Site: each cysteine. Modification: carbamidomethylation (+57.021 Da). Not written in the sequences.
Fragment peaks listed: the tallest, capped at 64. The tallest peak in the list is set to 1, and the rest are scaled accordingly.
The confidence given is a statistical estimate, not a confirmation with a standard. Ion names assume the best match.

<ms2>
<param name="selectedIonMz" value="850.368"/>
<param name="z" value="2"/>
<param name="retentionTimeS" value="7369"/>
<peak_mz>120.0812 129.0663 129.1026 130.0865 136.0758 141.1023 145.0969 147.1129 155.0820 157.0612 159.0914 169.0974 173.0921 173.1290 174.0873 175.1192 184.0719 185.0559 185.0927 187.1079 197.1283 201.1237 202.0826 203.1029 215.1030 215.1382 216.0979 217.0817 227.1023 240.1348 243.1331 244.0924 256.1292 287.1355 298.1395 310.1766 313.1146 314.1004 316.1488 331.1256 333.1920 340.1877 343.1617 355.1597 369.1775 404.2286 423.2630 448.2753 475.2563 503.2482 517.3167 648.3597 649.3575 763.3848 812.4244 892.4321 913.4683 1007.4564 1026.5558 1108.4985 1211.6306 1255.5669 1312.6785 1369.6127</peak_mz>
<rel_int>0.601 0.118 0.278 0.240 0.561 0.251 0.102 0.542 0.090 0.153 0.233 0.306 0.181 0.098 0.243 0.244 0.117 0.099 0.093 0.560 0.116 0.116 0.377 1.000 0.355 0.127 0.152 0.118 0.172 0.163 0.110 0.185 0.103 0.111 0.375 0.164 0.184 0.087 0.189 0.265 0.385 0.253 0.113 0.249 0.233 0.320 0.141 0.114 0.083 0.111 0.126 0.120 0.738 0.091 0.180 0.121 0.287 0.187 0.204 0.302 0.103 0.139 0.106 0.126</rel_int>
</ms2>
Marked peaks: [(147.11, "y1 +K"), (333.19, "y2 +W"), (404.23, "y3 +A"), (517.32, "y4 +L"), (648.36, "y5 +M"), (763.38, "y6 +D"), (892.43, "y7 +E"), (1007.46, "y8 +D"), (1108.50, "y9 +T"), (1255.57, "y10 +F"), (1369.61, "y11 +N"), (202.08, "b2 +NS"), (331.13, "b3 +E"), (129.10, "y1-H2O"), (130.09, "y1-NH3"), (184.07, "b2-H2O"), (185.06, "b2-NH3"), (313.11, "b3-H2O"), (314.10, "b3-NH3"), (174.09, "a2"), (120.08, "Imm-F"), (159.09, "Imm-W")]
Assignment: NSENFTDEDMLAWK (99%)
From protein: Epoxide hydrolase 2 (ceeh-2, G5EDL5); Stretches of unproven order: N1-S2

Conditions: The study covers Caenorhabditis elegans and Homo sapiens. Protease: trypsin. The peptide ions were fragmented by HCD; the mass spectrometer was Q Exactive HF.